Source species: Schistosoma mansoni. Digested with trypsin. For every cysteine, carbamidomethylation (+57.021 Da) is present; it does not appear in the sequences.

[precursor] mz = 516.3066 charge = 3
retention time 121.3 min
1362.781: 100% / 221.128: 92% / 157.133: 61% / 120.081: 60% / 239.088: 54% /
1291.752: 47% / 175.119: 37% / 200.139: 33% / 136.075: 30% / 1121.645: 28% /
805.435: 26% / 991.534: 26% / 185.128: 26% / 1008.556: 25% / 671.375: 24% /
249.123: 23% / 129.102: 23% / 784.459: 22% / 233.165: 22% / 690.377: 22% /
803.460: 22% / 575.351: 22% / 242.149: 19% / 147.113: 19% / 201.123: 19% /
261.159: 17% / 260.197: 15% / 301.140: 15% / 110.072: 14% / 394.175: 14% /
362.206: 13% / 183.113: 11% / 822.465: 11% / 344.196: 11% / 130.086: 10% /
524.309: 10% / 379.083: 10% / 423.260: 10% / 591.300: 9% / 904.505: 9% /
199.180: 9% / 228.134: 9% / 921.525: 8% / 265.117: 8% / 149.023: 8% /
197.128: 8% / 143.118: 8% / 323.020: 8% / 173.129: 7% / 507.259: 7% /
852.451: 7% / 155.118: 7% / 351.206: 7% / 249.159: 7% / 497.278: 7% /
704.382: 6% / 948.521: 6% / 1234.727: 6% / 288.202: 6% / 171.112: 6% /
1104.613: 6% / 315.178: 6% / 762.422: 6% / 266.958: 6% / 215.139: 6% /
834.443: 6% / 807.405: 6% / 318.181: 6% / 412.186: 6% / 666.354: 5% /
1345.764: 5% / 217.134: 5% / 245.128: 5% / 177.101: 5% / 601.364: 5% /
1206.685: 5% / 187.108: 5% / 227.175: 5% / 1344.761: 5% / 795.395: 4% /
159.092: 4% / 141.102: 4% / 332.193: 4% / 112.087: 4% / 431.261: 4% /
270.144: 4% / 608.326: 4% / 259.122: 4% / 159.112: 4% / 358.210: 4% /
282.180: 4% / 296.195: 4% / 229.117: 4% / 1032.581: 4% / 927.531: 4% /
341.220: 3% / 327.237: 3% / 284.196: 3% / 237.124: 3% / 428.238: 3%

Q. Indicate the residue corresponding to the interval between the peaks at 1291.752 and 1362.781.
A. A difference of 71.029 is observed; it matches alanine (A), residue mass 71.037.

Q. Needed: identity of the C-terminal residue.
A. Arginine, R.

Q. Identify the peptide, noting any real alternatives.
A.
  ALAGLLSVTLYNRR	99%

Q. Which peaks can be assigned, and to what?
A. y12 = 1362.781; a2 = 157.133; y11 = 1291.752; y1 = 175.119; immonium Y = 136.075; y9 = 1121.645; y6-NH3 = 805.435; y8-NH3 = 991.534; b2 = 185.128; y8 = 1008.556; int(LAG) = 242.149; y6 = 822.465; y4-NH3 = 591.300; y7-NH3 = 904.505; y7 = 921.525; y5-NH3 = 704.382; y10 = 1234.727; y9-NH3 = 1104.613; y12-NH3 = 1345.764; immonium R-NH3 = 112.087; y4 = 608.326; int(GLL) = 284.196; y3-NH3 = 428.238
Probable second peptide in the scan: NLLDSLSIR [z=2] - b2 = 228.134; y2 = 288.202; b3 = 341.220; y5 = 575.351; y6 = 690.377; y7 = 803.460